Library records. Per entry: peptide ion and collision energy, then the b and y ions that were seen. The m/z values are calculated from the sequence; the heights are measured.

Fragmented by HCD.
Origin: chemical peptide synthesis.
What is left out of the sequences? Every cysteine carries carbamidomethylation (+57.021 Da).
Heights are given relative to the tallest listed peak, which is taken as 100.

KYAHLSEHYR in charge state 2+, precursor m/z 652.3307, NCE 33
175.119 (27) y1
292.166 (11) b2
338.182 (14) y2
363.203 (20) b3
471.233 (46) y7++
475.241 (31) y3
500.262 (31) b4
506.752 (58) y8++
588.283 (36) y9++
604.284 (20) y4
613.346 (18) b5
691.316 (100) y5
804.400 (83) y6
941.459 (72) y7
1012.496 (71) y8
1175.559 (29) y9

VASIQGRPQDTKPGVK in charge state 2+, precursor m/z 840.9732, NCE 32
171.113 (5) b2
246.181 (4) y2
258.145 (10) b3
303.203 (4) y3
400.255 (100) y4
528.350 (4) y5
629.398 (24) y6
689.875 (5) b13++
712.404 (18) y13++
712.410 (18) b7
718.386 (4) b14++
744.425 (3) y7
755.920 (10) y14++
767.920 (9) b15++
791.439 (3) y15++
969.536 (8) y9
1052.548 (46) b10
1182.659 (6) y11
1281.691 (63) b12
1435.765 (4) b14

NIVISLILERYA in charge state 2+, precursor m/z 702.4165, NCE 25
228.134 (93) b2
253.118 (15) y2
327.203 (100) b3
409.219 (16) y3
440.287 (24) b4
527.319 (10) b5
538.262 (31) y4
576.361 (18) b10++
588.853 (2) y10++
640.403 (9) b6
651.346 (45) y5
753.487 (12) b7
764.430 (51) y6
866.571 (3) b8
877.514 (23) y7
964.546 (80) y8
1077.630 (76) y9
1151.715 (16) b10
1176.699 (66) y10

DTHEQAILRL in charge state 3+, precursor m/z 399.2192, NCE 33
132.102 (38) y1
288.203 (42) y2
354.141 (11) b3
401.287 (100) y3
483.183 (15) b4
490.288 (2) y8++
514.371 (41) y4
585.408 (13) y5
611.242 (17) b5
682.279 (10) b6
713.467 (3) y6
842.509 (2) y7

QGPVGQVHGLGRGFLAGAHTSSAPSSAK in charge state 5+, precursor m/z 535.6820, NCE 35
147.113 (100) y1
186.087 (80) b2
218.150 (27) y2
245.137 (15) y5++
283.140 (9) b3
305.182 (28) y3
382.208 (14) b4
392.214 (15) y4
418.211 (7) y9++
464.249 (9) b14+++
486.741 (20) y10++
487.264 (24) b10++
489.267 (94) y5
560.304 (29) y6
567.289 (7) b6
586.289 (15) y13++
605.655 (11) y19+++
624.662 (36) y20+++
647.336 (60) y7
670.349 (50) y21+++
703.371 (28) y22+++
734.368 (80) y8
752.413 (9) b15++
765.065 (15) y24+++
835.416 (51) y9

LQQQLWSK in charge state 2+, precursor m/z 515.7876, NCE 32
147.113 (50) y1
234.145 (56) y2
242.150 (73) b2
370.208 (22) b3
420.224 (56) y3
459.246 (9) y7++
498.267 (14) b4
533.308 (38) y4
611.351 (5) b5
661.367 (23) y5
789.425 (100) y6
917.484 (17) y7

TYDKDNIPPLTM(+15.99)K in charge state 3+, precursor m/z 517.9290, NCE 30
147.113 (6) y1
265.118 (9) b2
294.148 (4) y2
303.170 (11) y5++
351.696 (100) y6++
369.159 (5) b6++
380.145 (3) b3
395.196 (10) y3
508.280 (4) y4
605.333 (61) y5
623.267 (7) b5
644.334 (3) y11++
702.385 (86) y6
737.310 (60) b6
850.394 (28) b7

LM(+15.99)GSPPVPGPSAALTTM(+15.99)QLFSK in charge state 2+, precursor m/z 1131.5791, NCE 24
147.113 (1) y1
234.145 (2) y2
261.127 (2) b2
318.148 (1) b3
381.213 (6) y3
405.180 (11) b4
494.297 (2) y4
502.233 (4) b5
599.286 (2) b6
622.356 (1) y5
698.354 (74) b7
705.869 (1) y13++
769.391 (1) y6
782.906 (7) y15++
795.407 (1) b8
832.440 (1) y16++
852.428 (3) b9
870.439 (2) y7
880.966 (1) y17++
929.493 (100) y18++
971.487 (4) y8
973.009 (3) y19++
1001.519 (3) y20++
1036.513 (1) b11
1075.037 (1) y21++
1084.571 (2) y9
1107.550 (1) b12
1155.608 (2) y10
1226.645 (1) y11
1291.672 (2) b14
1313.677 (1) y12
1392.719 (1) b15
1410.730 (3) y13
1467.751 (2) y14
1564.804 (60) y15
1663.872 (1) y16
1760.925 (2) y17
1857.978 (3) y18
1881.945 (1) b19

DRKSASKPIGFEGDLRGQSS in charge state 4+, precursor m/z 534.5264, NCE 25
106.050 (26) y1
193.082 (24) y2
387.217 (25) b7++
396.556 (5) b11+++
410.201 (3) y8++
439.570 (34) b12+++
458.577 (9) b13+++
474.723 (2) y9++
487.262 (1) b4
492.285 (7) b9++
496.920 (17) b14+++
497.591 (5) y14+++
520.796 (8) b10++
586.648 (13) b16+++
594.330 (24) b11++
605.655 (4) b17+++
621.990 (3) y18+++
647.347 (7) y6
648.341 (100) b18+++
658.852 (18) b12++
677.352 (62) b19+++
687.362 (27) b13++
744.876 (18) b14++
745.884 (5) y14++
762.374 (7) y7
773.426 (3) b7
819.396 (15) y8

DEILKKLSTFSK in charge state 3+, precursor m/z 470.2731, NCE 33
147.113 (26) y1
191.110 (1) y3++
234.145 (30) y2
241.634 (1) y4++
245.077 (100) b2
285.150 (1) y5++
341.692 (1) y6++
358.161 (21) b3
381.213 (17) y3
405.740 (9) y7++
420.763 (4) b7++
464.279 (11) b8++
469.787 (53) y8++
471.245 (4) b4
482.261 (16) y4
526.329 (58) y9++
569.293 (49) y5
582.871 (68) y10++
631.853 (2) b11++
647.392 (7) y11++
682.377 (31) y6
727.435 (4) b6
810.472 (33) y7
840.519 (1) b7
938.567 (11) y8
1051.651 (2) y9

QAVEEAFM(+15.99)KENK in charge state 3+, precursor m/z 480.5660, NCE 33
147.113 (47) y1
200.103 (25) b2
259.650 (4) y4++
261.156 (100) y2
299.171 (12) b3
333.168 (16) y5++
390.198 (39) y3
406.702 (48) y6++
428.214 (4) b4
442.221 (88) y7++
506.742 (70) y8++
518.293 (78) y4
557.257 (5) b5
620.798 (52) y10++
656.316 (18) y11++
665.329 (72) y5
812.397 (52) y6
883.434 (48) y7
1012.477 (27) y8
1141.519 (8) y9

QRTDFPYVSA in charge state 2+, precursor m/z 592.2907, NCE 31
177.087 (57) y2
276.155 (4) y3
324.659 (5) b5++
373.185 (46) b6++
454.717 (5) b7++
501.242 (17) b4
536.271 (4) y5
648.310 (69) b5
745.363 (3) b6
908.426 (100) b7
1007.495 (38) b8

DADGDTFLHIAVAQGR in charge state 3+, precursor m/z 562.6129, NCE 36
175.119 (7) y1
187.071 (54) b2
232.140 (6) y2
302.098 (8) b3
359.120 (2) b4
360.199 (7) y3
426.246 (31) y8++
431.236 (25) y4
482.788 (7) y9++
530.305 (26) y5
556.322 (4) y10++
601.342 (100) y6
606.846 (10) y11++
664.359 (2) y12++
692.870 (13) y13++
714.426 (82) y7
750.384 (17) y14++
851.485 (74) y8
964.569 (24) y9
1111.637 (6) y10
1212.685 (1) y11